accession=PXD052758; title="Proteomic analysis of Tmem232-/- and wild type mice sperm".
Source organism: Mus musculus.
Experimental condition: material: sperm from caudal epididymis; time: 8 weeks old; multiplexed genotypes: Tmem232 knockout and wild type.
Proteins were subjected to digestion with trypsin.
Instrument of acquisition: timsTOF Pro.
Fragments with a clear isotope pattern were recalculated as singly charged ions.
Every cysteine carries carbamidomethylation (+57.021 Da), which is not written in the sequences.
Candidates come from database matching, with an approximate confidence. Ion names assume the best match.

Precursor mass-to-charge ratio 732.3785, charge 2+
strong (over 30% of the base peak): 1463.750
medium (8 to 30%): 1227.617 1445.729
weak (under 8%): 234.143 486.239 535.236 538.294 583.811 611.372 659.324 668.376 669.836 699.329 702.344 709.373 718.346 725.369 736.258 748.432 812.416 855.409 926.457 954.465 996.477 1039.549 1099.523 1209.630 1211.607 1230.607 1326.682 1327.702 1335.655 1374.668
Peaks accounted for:
y2: 234.143
b5: 538.294
b12++: 659.324
y6: 699.329
y7: 812.416
y8: 926.457
y9: 1039.549
y11-H2O: 1209.630
y11: 1227.617
b11: 1230.607
y12: 1326.682
prec: 1463.750
Shortlist:
1. HVSTLNIQLSDSK plus a sodium ion in place of a proton (+21.982 Da), site not determined: very likely, 90%
Source protein: Myosin-11 (Myh11, O08638)
Precursor neutral mass: 1462.742 Da